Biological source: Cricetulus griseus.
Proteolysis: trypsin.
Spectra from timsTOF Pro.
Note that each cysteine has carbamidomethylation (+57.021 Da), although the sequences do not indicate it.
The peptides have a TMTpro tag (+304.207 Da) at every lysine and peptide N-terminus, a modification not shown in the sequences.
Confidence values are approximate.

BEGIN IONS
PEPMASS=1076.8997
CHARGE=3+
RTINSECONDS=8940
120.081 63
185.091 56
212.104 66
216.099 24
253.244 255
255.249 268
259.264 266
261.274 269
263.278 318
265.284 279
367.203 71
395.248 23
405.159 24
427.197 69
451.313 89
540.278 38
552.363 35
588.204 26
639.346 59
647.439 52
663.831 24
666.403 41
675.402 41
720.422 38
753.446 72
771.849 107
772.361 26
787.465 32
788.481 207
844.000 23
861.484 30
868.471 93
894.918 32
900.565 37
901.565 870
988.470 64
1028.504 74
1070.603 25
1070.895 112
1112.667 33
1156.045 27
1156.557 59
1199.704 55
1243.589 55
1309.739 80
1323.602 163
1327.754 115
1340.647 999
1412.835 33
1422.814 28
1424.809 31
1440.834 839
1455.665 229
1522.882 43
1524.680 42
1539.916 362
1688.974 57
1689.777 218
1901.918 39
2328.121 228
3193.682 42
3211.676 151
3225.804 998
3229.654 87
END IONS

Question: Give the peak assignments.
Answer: 451.313 [y1]; 552.363 [y2]; 666.403 [y3]; 753.446 [y4]; 868.471 [y5]; 1028.504 [y6]; 1156.557 [y7]; 1243.589 [y8]; 1340.647 [y9]; 1455.665 [y10]; 771.849 [y11++]; 1689.777 [y12]; 894.918 [y13++]; 1901.918 [y14]; 2328.121 [y18]; 675.402 [b3]; 788.481 [b4]; 901.565 [b5]; 1112.667 [b7]; 1199.704 [b8]; 1327.754 [b9]; 1440.834 [b10]; 1539.916 [b11]; 1323.602 [y9-NH3]; 1524.680 [y11-H2O]; 1156.045 [y18-NH3++]; 1309.739 [b9-H2O]; 1422.814 [b10-H2O]; 1522.882 [b11-NH3]; 1412.835 [a10]; 1070.895 [precursor-H2O+++]; 185.091 [PS internal]; 212.104 [PN internal]; 216.099 [SQ internal]; 540.278 [PNSQL internal]; 588.204 [PSQCD internal]; 639.346 [PNSQLV internal]; 120.081 [imm F]

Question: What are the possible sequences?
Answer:
#1 LEQILPNSQLVFSDPSQCDSNTK [99%]

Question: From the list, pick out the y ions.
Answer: y1, y2, y3, y4, y5, y6, y7, y8, y9, y10, y11, y12, y13, y14 and y18.